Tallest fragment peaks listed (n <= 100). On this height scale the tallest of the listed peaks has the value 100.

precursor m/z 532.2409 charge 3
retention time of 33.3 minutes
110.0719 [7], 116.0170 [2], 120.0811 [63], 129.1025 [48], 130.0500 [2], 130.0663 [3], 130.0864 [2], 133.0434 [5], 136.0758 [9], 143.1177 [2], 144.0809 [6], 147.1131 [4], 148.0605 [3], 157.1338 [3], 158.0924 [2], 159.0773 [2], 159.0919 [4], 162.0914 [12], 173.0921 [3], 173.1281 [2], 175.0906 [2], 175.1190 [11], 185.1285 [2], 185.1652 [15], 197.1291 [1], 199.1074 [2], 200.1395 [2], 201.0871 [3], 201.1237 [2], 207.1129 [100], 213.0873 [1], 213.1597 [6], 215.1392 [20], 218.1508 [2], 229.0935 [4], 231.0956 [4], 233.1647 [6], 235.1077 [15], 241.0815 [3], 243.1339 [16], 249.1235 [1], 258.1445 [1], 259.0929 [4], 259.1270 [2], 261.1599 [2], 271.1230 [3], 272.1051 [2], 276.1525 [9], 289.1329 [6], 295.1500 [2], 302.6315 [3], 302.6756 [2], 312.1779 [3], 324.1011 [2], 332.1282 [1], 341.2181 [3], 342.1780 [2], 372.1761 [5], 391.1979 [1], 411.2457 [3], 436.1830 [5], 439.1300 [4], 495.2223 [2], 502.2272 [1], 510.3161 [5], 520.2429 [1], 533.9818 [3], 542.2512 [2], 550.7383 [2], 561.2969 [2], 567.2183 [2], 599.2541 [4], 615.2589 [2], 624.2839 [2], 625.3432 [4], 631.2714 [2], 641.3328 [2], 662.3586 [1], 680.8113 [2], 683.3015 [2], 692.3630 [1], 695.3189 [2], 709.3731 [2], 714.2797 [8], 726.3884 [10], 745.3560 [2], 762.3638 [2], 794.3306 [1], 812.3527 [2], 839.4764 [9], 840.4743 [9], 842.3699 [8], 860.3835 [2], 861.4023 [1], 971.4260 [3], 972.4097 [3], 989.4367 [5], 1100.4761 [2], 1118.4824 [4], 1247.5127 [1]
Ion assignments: y1 = 148.0605, y2 = 276.1525, y3 = 436.1830, y4 = 599.2541, y5 = 714.2797, y6 = 842.3699, y7 = 989.4367, y7²⁺ = 495.2223, y8 = 1118.4824, y9 = 1247.5127, y10²⁺ = 680.8113, b2 = 235.1077, y1-H2O = 130.0500, y2-H2O = 258.1445, y2-NH3 = 259.1270, y2-NH3²⁺ = 130.0663, y7-H2O = 971.4260, y7-NH3 = 972.4097, y8-H2O = 1100.4761, y8-H2O²⁺ = 550.7383, y9-H2O²⁺ = 615.2589, a2 = 207.1129, internal-LE-CO = 215.1392, internal-EE-CO = 231.0956, internal-FL-CO = 233.1647, internal-EE-H2O = 241.0815, internal-LE = 243.1339, internal-EE = 259.0929, internal-FL = 261.1599, internal-C(+57.02)K = 289.1329, internal-YC(+57.02) = 324.1011, internal-LEE = 372.1761, internal-FKD = 391.1979, internal-DYC(+57.02) = 439.1300, internal-EFKD = 520.2429, internal-KDYC(+57.02) = 567.2183, Imm-F = 120.0811, Imm-C(cam) = 133.0434, Imm-Y = 136.0758
ID: SFLEEFKDYC(+57.02)KE, 0.99
Mods: carbamidomethylation on C10
Explained intensity: 58%
Source protein: Complement component 1 Q subcomponent binding (EmuJ_000940000, A0A068YH94)
Organism: Echinococcus multilocularis
Residues the ladder does not order: S1-F2

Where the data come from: Biological source: Echinococcus multilocularis. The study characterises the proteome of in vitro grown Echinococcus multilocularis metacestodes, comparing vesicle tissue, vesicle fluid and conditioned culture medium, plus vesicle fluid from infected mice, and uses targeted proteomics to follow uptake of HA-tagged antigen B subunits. Experimental condition: material: metacestode vesicle tissue; method: nanoLC C18, Q Exactive, data-dependent label-free. The protease used was trypsin. Frag. method: HCD.